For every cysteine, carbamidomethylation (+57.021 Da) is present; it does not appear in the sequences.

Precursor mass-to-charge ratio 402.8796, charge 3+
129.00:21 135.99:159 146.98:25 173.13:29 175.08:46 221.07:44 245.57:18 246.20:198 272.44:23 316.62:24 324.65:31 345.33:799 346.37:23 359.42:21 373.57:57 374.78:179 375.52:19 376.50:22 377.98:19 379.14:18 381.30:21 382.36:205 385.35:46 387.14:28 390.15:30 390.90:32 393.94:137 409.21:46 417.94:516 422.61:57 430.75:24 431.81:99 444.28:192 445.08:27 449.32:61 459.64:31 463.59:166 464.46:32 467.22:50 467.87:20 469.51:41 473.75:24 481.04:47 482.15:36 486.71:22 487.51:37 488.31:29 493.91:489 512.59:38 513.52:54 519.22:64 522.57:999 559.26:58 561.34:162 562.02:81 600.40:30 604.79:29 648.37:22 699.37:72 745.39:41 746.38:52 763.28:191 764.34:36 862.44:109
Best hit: YGVRGDDVVAR (confidence 99%)
Modifications: none | Monoisotopic mass: 1205.6153 Da | Matched intensity: 58% | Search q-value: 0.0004
Assignments: {"135.99": "imm(Y)", "175.08": "y1", "221.07": "b2", "246.20": "y2", "324.65": "b6^2", "345.33": "y3", "382.36": "b7^2", "431.81": "b8^2", "444.28": "y4 or y8^2", "493.91": "y9^2", "522.57": "y10^2", "559.26": "y5", "648.37": "b6", "763.28": "b7", "764.34": "b7 M+1", "862.44": "b8"}

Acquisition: Species listed for the study: Acetobacterium wieringae and Anaerotignum neopropionicum DSM 3847. Cell pellets lysed in SDS buffer with sonication; 60 µg protein run shortly on SDS-PAGE, lane cut into four slices, reduced, alkylated, in-gel trypsin digested, C18 cleanup; nanoLC C18 reversed phase, LTQ-Orbitrap XL positive mode, data-dependent CID MS/MS, label-free quantitation. The sample: strain: Acetobacterium wieringae strain JM + Anaerotignum neopropionicum DSM 3847; material: cell pellet; treatment: carbon monoxide with 20 mM acetate; medium: basal medium with 1 mM formate, 0.1 g/L yeast extract, 20 mM acetate, CO/N2/CO2 (50:30:20) headspace; time: day 4; extract: SDS lysate, in-gel trypsin digest; fraction: gel slice 2. The digestion used trypsin. Ion dissociation was performed by CID. MS2 resolution: low (0.5 m/z tolerance).